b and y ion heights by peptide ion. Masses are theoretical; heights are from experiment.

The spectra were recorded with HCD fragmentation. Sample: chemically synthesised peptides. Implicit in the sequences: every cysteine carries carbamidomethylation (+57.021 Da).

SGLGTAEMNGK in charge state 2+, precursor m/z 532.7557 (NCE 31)
145.061 <13> b2,
147.113 <14> y1,
204.134 <10> y2,
258.145 <15> b3,
315.166 <3> b4,
318.177 <18> y3,
375.676 <3> y7++,
416.214 <2> b5,
449.218 <19> y4,
578.260 <20> y5,
649.297 <37> y6,
750.345 <31> y7,
807.367 <100> y8,
920.451 <7> y9

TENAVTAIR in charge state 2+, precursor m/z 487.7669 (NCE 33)
175.119 <42> y1,
231.098 <55> b2,
288.203 <5> y2,
345.140 <18> b3,
359.240 <10> y3,
416.178 <10> b4,
460.288 <71> y4,
515.246 <4> b5,
559.356 <45> y5,
630.393 <34> y6,
744.436 <100> y7

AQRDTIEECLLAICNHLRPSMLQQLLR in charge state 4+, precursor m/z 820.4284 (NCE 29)
175.119 <11> y1,
200.103 <2> b2,
407.706 <2> b7++,
471.231 <2> b4,
472.228 <8> b8++,
497.957 <2> y12+++,
552.243 <25> b9++,
572.279 <5> b5,
589.315 <6> y14+++,
608.785 <21> b10++,
621.361 <8> y10++,
627.010 <10> y15+++,
650.689 <15> y16+++,
665.327 <10> b11++,
677.903 <7> y11++,
685.363 <15> b6,
688.384 <21> y17+++,
700.846 <8> b12++,
726.078 <3> y18+++,
732.033 <5> b18+++,
746.432 <8> y12++,
757.388 <3> b13++,
764.384 <3> b19+++,
779.422 <8> y19+++,
803.454 <13> y13++,
814.405 <22> b7,
822.436 <3> y20+++,
883.469 <51> y14++,
940.011 <50> y15++,
943.448 <20> b8,
975.530 <100> y16++,
1032.072 <59> y17++,
1085.614 <5> y9,
1088.614 <16> y18++,
1103.479 <15> b9,
1168.629 <4> y19++,
1189.589 <3> b20++,
1216.563 <18> b10,
1329.647 <4> b11,
1400.684 <4> b12

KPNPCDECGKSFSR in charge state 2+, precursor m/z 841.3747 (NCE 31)
175.119 <11> y1,
226.155 <17> b2,
340.198 <28> b3,
496.251 <11> y4,
671.779 <67> y11++,
712.308 <14> b6,
728.801 <45> y12++,
777.327 <78> y13++,
970.441 <23> y8,
1342.551 <100> y11,
1456.594 <31> y12,
1553.647 <10> y13

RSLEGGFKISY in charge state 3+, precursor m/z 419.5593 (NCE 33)
182.081 <89> y1,
244.140 <38> b2,
269.113 <22> y2,
357.224 <100> b3,
486.267 <50> b4,
494.782 <13> b9++,
510.292 <18> y4,
538.298 <8> b10++,
543.289 <20> b5,
600.310 <25> b6,
747.378 <23> b7,
771.404 <7> y7,
875.473 <11> b8

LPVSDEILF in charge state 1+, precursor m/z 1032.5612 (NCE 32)
166.086 <1> y1,
211.144 <23> b2,
279.170 <3> y2,
310.213 <14> b3,
392.254 <1> y3,
397.245 <8> b4,
512.271 <22> b5,
641.314 <100> b6,
754.398 <29> b7,
867.482 <3> b8,
919.477 <1> y8